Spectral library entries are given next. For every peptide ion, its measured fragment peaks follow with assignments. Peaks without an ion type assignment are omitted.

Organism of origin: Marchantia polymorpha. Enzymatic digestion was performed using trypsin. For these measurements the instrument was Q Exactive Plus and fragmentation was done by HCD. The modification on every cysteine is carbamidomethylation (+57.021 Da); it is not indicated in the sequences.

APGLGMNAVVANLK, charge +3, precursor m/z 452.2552
811.411 (rel. int. 4) <b9>
714.449 (rel. int. 4) <y7>
712.343 (rel. int. 32) <b8>
695.317 (rel. int. 10) <b8-17>
694.333 (rel. int. 4) <b8-18>
684.347 (rel. int. 7) <a8>
643.412 (rel. int. 23) <y6>
641.306 (rel. int. 35) <b7>
624.280 (rel. int. 8) <b7-17>
623.296 (rel. int. 3) <b7-18>
613.311 (rel. int. 4) <a7>
570.269 (rel. int. 4) <int(PGLGMN)>
544.344 (rel. int. 100) <y5>
527.262 (rel. int. 11) <b6>
456.227 (rel. int. 4) <int(PGLGM)>
445.276 (rel. int. 44) <y4>
428.251 (rel. int. 3) <y4-17>
398.237 (rel. int. 6) <int(VANL)>
396.223 (rel. int. 12) <b5>
374.239 (rel. int. 14) <y3>
357.213 (rel. int. 6) <y3-17>
339.203 (rel. int. 6) <b4>
325.186 (rel. int. 5) <int(PGLG)>
311.206 (rel. int. 4) <a4>
299.171 (rel. int. 3) <int(ANL)>
285.155 (rel. int. 30) <int(NAV)>
272.676 (rel. int. 6) <y5^2+>
268.166 (rel. int. 4) <int(PGL)>
260.196 (rel. int. 12) <y2>
228.134 (rel. int. 5) <int(NL)>
226.117 (rel. int. 3) <b3>
200.139 (rel. int. 7) <int(NL-28)>
186.087 (rel. int. 12) <int(NA)>
171.112 (rel. int. 8) <int(GL)>
169.097 (rel. int. 4) <b2>
155.081 (rel. int. 3) <int(PG)>
147.112 (rel. int. 13) <y1>
143.118 (rel. int. 8) <int(GL-28)>
141.102 (rel. int. 7) <a2>
130.086 (rel. int. 6) <y1-17>
129.102 (rel. int. 12) <y1-18>
104.053 (rel. int. 9) <imm(M)>
Confidence in the match: 98%

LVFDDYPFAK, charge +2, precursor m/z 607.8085
1101.529 (rel. int. 5) <y9>
1002.453 (rel. int. 65) <y8>
984.451 (rel. int. 1) <y8-18>
855.384 (rel. int. 21) <y7>
740.358 (rel. int. 15) <y6>
625.332 (rel. int. 19) <y5>
541.194 (rel. int. 2) <int(FDDY)>
501.733 (rel. int. 2) <y8^2+>
479.228 (rel. int. 1) <int(YPFA)>
462.270 (rel. int. 45) <y4>
444.262 (rel. int. 2) <y4-18>
394.126 (rel. int. 1) <int(DDY)>
378.128 (rel. int. 6) <int(FDD)>
365.218 (rel. int. 3) <y3>
316.165 (rel. int. 7) <int(PFA)>
263.102 (rel. int. 5) <int(FD)>
247.142 (rel. int. 1) <int(VF)>
245.128 (rel. int. 4) <int(PF)>
235.106 (rel. int. 4) <int(FD-28)>
219.148 (rel. int. 3) <int(VF-28)>
218.149 (rel. int. 7) <y2>
217.133 (rel. int. 2) <int(PF-28)>
213.159 (rel. int. 33) <b2>
200.138 (rel. int. 2) <y2-18>
185.164 (rel. int. 100) <a2>
147.113 (rel. int. 3) <y1>
136.076 (rel. int. 2) <imm(Y)>
130.086 (rel. int. 2) <y1-17>
129.102 (rel. int. 2) <y1-18>
120.081 (rel. int. 26) <imm(F)>
Confidence in the match: 99%

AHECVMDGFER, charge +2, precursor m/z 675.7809
1142.457 (rel. int. 77) <y9>
1124.442 (rel. int. 7) <y9-18>
1013.411 (rel. int. 35) <y8>
853.386 (rel. int. 17) <y7>
754.311 (rel. int. 16) <y6>
640.262 (rel. int. 32) <y10^2+>
631.255 (rel. int. 5) <y10-18^2+>
623.270 (rel. int. 6) <y5>
508.250 (rel. int. 40) <y4>
338.146 (rel. int. 23) <b3>
320.133 (rel. int. 7) <b3-18>
267.108 (rel. int. 7) <int(HE)>
209.103 (rel. int. 100) <b2>
181.108 (rel. int. 25) <a2>
175.118 (rel. int. 18) <y1>
158.091 (rel. int. 5) <y1-17>
120.081 (rel. int. 32) <imm(F)>
110.071 (rel. int. 22) <imm(H)>
102.055 (rel. int. 8) <imm(E)>
Confidence in the match: 99%

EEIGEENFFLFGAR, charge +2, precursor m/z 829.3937
1399.694 (rel. int. 17) <y12>
1286.613 (rel. int. 100) <y11>
1229.589 (rel. int. 20) <y10>
1100.545 (rel. int. 52) <y9>
1083.520 (rel. int. 5) <y9-17>
1082.532 (rel. int. 5) <y9-18>
971.508 (rel. int. 45) <y8>
857.460 (rel. int. 35) <y7>
710.397 (rel. int. 47) <y6>
700.350 (rel. int. 8) <y12^2+>
563.329 (rel. int. 32) <y5>
540.228 (rel. int. 6) <b5-18>
450.245 (rel. int. 40) <y4>
429.197 (rel. int. 9) <b4>
411.186 (rel. int. 12) <b4-18>
372.175 (rel. int. 7) <b3>
354.165 (rel. int. 14) <b3-18>
316.112 (rel. int. 9) <int(GEE)>
303.176 (rel. int. 37) <y3>
300.155 (rel. int. 14) <int(EIG)>
259.092 (rel. int. 82) <b2>
246.155 (rel. int. 9) <y2>
244.092 (rel. int. 7) <int(EN)>
241.081 (rel. int. 22) <b2-18>
231.097 (rel. int. 27) <a2>
187.071 (rel. int. 21) <int(GE)>
175.118 (rel. int. 23) <y1>
171.112 (rel. int. 11) <int(IG)>
159.077 (rel. int. 5) <int(GE-28)>
143.117 (rel. int. 5) <int(IG-28)>
129.066 (rel. int. 6) <int(GA)>
120.081 (rel. int. 16) <imm(F)>
102.055 (rel. int. 12) <a1>
101.071 (rel. int. 6) <int(GA-28)>
Confidence in the match: 99%